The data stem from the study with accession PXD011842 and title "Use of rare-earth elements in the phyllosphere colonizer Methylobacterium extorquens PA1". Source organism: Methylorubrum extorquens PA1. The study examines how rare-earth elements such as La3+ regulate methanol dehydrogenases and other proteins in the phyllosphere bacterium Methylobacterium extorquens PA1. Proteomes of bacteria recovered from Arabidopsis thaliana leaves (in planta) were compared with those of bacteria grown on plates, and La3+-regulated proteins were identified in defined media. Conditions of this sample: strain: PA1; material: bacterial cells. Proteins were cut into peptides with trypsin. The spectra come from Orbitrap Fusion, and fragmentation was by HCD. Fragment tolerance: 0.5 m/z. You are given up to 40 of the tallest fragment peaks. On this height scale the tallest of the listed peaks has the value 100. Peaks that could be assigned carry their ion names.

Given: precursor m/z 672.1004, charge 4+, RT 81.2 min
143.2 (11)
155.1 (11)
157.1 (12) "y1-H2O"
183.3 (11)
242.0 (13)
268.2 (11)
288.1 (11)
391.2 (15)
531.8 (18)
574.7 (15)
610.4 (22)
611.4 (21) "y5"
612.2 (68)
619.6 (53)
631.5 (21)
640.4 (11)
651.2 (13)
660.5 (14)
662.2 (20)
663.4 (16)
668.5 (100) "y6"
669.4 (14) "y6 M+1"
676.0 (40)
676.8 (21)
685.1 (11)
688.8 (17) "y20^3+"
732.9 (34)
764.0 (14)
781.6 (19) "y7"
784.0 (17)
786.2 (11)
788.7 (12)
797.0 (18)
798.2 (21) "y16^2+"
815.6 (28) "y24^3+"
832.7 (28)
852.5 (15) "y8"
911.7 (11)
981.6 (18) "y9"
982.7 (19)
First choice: AGLPGILGDC[+57.0215]HASGTAIIEALGAEHVR
Assignment confidence: fairly confident, 90%
Modifications: carbamidomethylation on C10; Monoisotopic mass: 2684.3704 Da; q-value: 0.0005; From protein: Phosphopentomutase (deoB, A9W427); Residues: 138-164; Species: Methylorubrum extorquens; Order taken from the database: A1-L3, P4-L7, G8-H11, A12-I18, A23-R27